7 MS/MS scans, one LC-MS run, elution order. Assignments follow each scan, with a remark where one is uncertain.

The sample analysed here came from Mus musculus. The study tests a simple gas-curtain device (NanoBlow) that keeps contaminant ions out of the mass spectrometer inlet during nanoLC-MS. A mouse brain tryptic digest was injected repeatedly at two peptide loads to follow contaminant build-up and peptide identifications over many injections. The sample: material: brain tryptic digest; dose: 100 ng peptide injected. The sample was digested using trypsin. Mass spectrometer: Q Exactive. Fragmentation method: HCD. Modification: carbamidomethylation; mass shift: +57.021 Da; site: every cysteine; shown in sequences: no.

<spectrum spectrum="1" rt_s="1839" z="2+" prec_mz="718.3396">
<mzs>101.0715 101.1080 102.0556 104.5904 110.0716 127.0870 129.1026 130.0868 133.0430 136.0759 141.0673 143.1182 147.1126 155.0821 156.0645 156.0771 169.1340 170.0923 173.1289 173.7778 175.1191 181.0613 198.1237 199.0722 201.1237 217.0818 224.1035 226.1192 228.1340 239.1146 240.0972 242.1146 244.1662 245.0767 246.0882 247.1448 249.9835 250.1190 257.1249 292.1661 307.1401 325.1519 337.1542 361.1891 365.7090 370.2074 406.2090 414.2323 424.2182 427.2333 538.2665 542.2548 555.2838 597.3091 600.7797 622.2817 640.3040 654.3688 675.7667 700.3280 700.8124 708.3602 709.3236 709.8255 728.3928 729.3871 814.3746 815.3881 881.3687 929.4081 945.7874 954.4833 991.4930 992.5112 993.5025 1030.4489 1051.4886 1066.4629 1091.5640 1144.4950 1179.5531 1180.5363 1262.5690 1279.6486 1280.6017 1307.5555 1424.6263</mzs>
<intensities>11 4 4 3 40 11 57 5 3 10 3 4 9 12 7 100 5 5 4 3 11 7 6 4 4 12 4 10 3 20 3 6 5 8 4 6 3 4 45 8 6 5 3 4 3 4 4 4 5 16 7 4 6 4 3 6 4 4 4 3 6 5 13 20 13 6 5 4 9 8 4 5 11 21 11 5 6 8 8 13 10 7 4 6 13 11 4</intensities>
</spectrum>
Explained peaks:
* 156.0771 = y1+
* 257.1249 = y2+
* 370.2074 = y3+
* 427.2333 = y4+
* 555.2838 = y5+
* 654.3688 = y6+
* 814.3746 = y7+
* 929.4081 = y8+
* 1030.4489 = y9+
* 1144.4950 = y10+
* 1307.5555 = y11+
* 292.1661 = b2+
* 406.2090 = b3+
* 622.2817 = b5+
* 881.3687 = b7+
* 1066.4629 = b9+
* 1179.5531 = b10+
* 1280.6017 = b11+
* 239.1146 = y2-H2O+
* 538.2665 = y5-NH3+
* 1262.5690 = b11-H2O+
* 101.1080 = a1+
* 709.3236 = parent-H2O++
* 709.8255 = parent-NH3++
* 199.0722 = int TD-H2O
* 217.0818 = int TD
* 228.1340 = int VQ
* 101.0715 = imm Q
* 110.0716 = imm H
* 133.0430 = imm C(cam)
* 136.0759 = imm Y
Sequences that fit:
1) KYNTDCVQGLTH	very high, 99%
PTMs: only the fixed ones | Chemical formula: C60H94N18O21S | Bonds covered: 11 of 11 | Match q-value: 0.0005

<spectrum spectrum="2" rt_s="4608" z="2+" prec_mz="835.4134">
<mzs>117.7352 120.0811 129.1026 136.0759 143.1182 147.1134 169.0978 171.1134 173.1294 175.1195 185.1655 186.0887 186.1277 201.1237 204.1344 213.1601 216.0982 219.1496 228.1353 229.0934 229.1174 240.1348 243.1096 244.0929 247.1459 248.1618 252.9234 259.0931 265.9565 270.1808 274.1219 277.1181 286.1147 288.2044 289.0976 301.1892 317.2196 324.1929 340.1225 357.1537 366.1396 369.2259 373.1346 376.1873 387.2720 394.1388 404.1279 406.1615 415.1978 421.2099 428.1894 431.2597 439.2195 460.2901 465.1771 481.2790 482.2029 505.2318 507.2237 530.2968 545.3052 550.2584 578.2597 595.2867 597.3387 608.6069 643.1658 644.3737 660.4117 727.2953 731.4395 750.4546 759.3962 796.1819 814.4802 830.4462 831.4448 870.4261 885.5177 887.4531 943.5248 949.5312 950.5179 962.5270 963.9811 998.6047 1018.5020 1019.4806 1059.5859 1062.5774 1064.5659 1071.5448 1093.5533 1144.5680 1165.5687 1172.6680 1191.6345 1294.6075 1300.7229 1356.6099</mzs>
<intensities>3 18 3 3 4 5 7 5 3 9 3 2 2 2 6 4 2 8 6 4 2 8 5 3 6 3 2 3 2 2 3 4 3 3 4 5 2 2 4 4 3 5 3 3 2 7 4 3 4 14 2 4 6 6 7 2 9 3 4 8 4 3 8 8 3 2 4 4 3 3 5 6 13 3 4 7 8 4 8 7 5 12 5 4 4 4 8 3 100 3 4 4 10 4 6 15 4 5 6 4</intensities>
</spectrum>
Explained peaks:
* 147.1134 = y1+
* 204.1344 = y2+
* 317.2196 = y3+
* 431.2597 = y4+
* 545.3052 = y5+
* 644.3737 = y6+
* 759.3962 = y7+
* 830.4462 = y8+
* 943.5248 = y9+
* 324.1929 = b3+
* 439.2195 = b4+
* 129.1026 = y1-H2O+
* 421.2099 = b4-H2O+
Sequences that fit:
1) Q[Ammonia-loss]VIDCQLADVNNLGK	very low, 15%
2) QVIDCQ[Ammonia-loss]LADVNNLGK	very low, 10%
Positional isomers that this scan does not fully resolve.

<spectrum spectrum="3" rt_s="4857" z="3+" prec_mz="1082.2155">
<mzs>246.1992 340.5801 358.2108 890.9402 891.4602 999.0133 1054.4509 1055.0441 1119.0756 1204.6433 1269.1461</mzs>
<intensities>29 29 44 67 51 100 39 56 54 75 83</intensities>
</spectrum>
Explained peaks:
* 358.2108 = y3+
* 891.4602 = y17++
* 999.0133 = y20++
* 1204.6433 = y25++
* 1269.1461 = y26++
Sequences that fit:
1) FGEAATMEGIGAIGGTPPAFN[Deamidated]RPAPGAEFAPNK	low, 45%

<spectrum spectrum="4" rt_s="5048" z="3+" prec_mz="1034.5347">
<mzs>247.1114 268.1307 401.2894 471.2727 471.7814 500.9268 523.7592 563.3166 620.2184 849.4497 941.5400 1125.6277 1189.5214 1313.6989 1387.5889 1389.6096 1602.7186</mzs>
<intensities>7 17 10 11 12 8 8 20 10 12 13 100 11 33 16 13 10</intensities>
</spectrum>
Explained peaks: nothing assigned
Sequences that fit: no confident match

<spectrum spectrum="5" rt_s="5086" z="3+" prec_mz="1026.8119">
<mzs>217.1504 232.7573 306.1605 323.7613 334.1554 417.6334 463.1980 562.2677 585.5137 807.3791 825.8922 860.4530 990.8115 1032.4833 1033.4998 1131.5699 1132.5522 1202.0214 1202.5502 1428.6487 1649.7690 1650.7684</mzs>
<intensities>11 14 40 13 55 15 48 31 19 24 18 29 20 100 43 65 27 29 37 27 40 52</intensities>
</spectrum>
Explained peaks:
* 860.4530 = y7+
* 1032.4833 = y9+
* 1131.5699 = y10+
* 1650.7684 = y15+
* 825.8922 = y15++
* 1202.5502 = y22++
* 334.1554 = b2+
* 463.1980 = b3+
* 562.2677 = b4+
* 1428.6487 = b12+
* 1202.0214 = b22-H2O++
* 306.1605 = a2+
Sequences that fit:
1) FWEVISDEHGIDPSGN[Deamidated]YVGDSDLQLER	low, 40%

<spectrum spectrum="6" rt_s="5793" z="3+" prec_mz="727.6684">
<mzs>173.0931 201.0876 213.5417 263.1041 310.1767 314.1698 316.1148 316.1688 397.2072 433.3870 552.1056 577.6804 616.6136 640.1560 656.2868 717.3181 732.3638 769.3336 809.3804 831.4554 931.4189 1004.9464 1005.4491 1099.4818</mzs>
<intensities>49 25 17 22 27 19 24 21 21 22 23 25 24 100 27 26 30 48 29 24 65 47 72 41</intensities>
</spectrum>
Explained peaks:
* 310.1767 = y2+
* 397.2072 = y3+
* 1005.4491 = y8+
* 717.3181 = y12++
* 809.3804 = y14++
* 931.4189 = y16++
* 1004.9464 = y17++
* 173.0931 = b2+
* 201.0876 = int EA
* 263.1041 = int FD
* 314.1698 = int EAI
* 316.1148 = int DEA
Sequences that fit:
1) TAFDEAIAELDTLNEESYK, carrying a sodium ion in place of a proton (+21.982 Da) at an undetermined site	low, 40%

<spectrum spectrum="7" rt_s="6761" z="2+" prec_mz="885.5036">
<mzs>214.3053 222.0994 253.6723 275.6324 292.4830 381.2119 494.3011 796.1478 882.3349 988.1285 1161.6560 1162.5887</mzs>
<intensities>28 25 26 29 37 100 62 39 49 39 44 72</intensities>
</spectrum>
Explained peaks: nothing assigned
Sequences that fit: unassigned